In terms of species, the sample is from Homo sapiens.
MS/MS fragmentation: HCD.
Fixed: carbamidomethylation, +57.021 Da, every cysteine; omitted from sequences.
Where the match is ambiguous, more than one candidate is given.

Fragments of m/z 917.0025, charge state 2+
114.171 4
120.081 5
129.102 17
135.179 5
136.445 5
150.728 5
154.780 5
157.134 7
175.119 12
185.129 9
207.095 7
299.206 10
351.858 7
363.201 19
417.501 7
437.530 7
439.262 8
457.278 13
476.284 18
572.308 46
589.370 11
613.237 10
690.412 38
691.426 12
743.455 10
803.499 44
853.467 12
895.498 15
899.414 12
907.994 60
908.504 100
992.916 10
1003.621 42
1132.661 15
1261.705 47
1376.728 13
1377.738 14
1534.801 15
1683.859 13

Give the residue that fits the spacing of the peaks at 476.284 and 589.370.
It works out to 113.086, which fits leucine or isoleucine (L/I) (residue mass 113.084).

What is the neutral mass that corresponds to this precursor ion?
First m/z − 1.00728, then × 2: 1831.990 Da.

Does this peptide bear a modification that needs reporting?
No, nothing to report.

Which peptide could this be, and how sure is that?
KGLGTDEESILTLLTSR - firm, 99%

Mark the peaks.
175.12: y1, 363.20: y3, 476.28: y4, 589.37: y5, 690.41: y6, 803.50: y7, 1003.62: y9, 1132.66: y10, 1261.71: y11, 1376.73: y12, 1534.80: y14, 299.21: b3, 457.28: b5, 572.31: b6, 439.26: b5-18, 899.41: b9-18, 907.99: precursor-18^2, 908.50: precursor-18^2 isotope, 1377.74: y12 isotope

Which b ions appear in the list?
b3, b5 and b6.

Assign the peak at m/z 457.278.
m/z 457.278 is due to b5, that is, the first 5 residues (KGLGT), charge 1+.